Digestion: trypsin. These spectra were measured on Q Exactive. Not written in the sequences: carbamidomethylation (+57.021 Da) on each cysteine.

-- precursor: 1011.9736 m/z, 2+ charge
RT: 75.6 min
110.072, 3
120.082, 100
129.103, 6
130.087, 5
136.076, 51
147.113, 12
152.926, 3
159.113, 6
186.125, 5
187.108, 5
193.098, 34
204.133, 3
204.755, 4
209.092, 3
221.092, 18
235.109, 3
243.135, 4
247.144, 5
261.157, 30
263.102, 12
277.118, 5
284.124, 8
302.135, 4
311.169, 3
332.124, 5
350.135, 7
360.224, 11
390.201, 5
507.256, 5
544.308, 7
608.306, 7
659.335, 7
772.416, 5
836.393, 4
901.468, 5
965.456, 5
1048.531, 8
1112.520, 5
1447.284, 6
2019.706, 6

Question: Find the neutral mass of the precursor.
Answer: By the relation M = (m/z − 1.00728) × 2, M is 2021.933 Da.

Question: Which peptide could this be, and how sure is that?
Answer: GYFDSVELFELDTM[+15.9949]VGGK (99%)

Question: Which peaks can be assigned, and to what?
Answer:
- y1, 147.113
- y2, 204.133
- y3, 261.157
- y4, 360.224
- y5, 507.256
- y6, 608.306
- y9, 965.456
- y10, 1112.520
- b2, 221.092
- y1-H2O, 129.103
- y1-NH3, 130.087
- y2-H2O, 186.125
- y2-NH3, 187.108
- y6-CH4SO, 544.308
- y7-CH4SO, 659.335
- y8-CH4SO, 772.416
- y10-CH4SO, 1048.531
- a2, 193.098
- internal EL, 243.135
- internal FD, 263.102
- internal FE, 277.118
- internal DSV-H2O, 284.124
- internal DSV, 302.135
- internal FDS-H2O, 332.124
- internal FDS, 350.135
- internal ELF, 390.201
- imm(F), 120.082
- imm(Y), 136.076

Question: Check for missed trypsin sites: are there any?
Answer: No missed cleavages.